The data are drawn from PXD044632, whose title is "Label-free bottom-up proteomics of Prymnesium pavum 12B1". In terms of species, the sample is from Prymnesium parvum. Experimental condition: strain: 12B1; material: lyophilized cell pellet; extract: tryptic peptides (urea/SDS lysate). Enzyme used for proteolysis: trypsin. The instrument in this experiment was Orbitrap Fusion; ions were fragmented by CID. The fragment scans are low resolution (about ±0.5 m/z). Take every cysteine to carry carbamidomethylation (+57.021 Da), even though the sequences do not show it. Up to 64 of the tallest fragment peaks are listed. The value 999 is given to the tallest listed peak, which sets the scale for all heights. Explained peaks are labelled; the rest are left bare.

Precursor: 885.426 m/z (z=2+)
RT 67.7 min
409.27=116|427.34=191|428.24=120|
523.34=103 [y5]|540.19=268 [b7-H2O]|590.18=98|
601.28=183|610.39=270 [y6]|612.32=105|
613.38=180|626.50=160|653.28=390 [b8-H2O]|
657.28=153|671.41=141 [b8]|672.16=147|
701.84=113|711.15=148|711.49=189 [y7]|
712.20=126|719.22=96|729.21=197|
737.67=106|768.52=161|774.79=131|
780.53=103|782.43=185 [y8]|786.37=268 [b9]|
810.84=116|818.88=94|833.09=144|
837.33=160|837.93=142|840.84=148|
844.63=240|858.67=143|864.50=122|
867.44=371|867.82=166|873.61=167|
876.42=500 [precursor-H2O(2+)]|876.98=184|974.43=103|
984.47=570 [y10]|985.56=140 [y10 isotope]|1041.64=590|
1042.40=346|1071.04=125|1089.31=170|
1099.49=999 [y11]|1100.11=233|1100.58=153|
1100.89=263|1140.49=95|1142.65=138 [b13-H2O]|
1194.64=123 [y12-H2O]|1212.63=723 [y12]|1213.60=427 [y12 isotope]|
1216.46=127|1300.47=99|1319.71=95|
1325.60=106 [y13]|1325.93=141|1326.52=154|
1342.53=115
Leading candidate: GSGGGELIDTTATSAAYAK (0.90)
Modifications: none; Monoisotopic mass: 1768.8479 Da; Share of listed intensity explained: 42%; Bond coverage: 8 of 18; Protein match: Uncharacterized protein (AB1Y20_006692, A0AB34J1D2); Residues: 274-292; Stretches of unproven order: G1-E6, A15-K19